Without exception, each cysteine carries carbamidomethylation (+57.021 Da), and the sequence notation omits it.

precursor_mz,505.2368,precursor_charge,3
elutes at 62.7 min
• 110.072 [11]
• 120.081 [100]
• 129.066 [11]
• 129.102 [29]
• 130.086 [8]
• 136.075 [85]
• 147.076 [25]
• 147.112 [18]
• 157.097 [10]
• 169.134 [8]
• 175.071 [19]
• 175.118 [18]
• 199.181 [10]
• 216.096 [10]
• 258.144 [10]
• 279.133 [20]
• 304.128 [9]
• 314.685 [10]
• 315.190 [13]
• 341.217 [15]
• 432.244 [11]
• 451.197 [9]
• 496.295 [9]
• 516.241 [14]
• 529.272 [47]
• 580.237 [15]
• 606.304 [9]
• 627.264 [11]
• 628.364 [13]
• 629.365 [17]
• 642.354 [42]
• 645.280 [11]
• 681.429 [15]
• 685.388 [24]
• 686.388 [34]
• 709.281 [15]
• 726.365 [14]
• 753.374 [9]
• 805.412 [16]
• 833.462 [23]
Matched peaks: y1 175.118, y3 451.197, y4 580.237, y5 709.281, b5 529.272, b6 642.354, b7 805.412, y4-CH4SO 516.241, y5-CH4SO 645.280, y10-NH3++ 627.264, immonium Y 136.075
Peptide: SRLGDLYEEEM[+15.9949]R (confidence 0.99)
Mods: oxidation on M11 | Calculated mass: 1512.6879 Da | Precursor mass error: +0.5 ppm | Matched intensity: 35% | Bond coverage: 6 of 11 | Taxon: Mus musculus | Neutral mass: 1512.689 Da

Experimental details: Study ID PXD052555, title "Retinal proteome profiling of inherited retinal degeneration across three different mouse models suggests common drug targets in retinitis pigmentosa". Sample from Mus musculus. The sample: material: retina; genotype: Pde6b rd10 homozygous; health: retinitis pigmentosa model; time: postnatal day 38; setting: dark rearing to postnatal day 28, then cyclic light rearing for 9 days; sex: female. For digestion, trypsin was used. Recorded with HCD fragmentation (instrument: Q Exactive).